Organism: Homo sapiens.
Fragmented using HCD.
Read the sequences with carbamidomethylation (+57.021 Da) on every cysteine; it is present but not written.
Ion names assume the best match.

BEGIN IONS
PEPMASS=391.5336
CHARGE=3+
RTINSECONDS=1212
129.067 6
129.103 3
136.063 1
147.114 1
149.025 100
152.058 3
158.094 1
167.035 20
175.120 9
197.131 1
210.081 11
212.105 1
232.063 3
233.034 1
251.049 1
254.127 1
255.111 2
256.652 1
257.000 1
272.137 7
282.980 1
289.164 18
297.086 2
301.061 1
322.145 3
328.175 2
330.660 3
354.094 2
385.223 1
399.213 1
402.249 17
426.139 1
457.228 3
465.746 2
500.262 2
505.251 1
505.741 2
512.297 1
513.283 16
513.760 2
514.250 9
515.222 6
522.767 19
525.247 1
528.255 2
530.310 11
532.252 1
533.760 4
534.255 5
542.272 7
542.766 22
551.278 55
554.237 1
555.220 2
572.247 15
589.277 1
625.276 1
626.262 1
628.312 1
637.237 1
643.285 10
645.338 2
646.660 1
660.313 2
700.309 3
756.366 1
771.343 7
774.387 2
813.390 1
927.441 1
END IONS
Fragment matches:
ion	m/z
b2	129.07
y1-17	158.09
y1	175.12
y2-17	272.14
y2	289.16
b6^2+	322.15
internal-GNR	328.18
y3-17	385.22
b4	399.21
y3	402.25
y7-17^2+	457.23
y7^2+	465.75
a5	500.26
y4-18	512.30
y4-17	513.28
y8-18^2+	513.76
y8-17^2+	514.25
internal-NRED	515.22
y8^2+	522.77
b5	528.26
y4	530.31
y9-18^2+	542.27
y9-17^2+	542.77
y9^2+	551.28
b6-18	625.28
b6-17	626.26
y5-17	628.31
b6	643.29
y5	645.34
y6-18	756.37
b7	771.34
y6	774.39
Hits:
  AGNREDQINR - secure
Modifications: none
Elemental formula: C45H77N19O18
Error: +8.2 ppm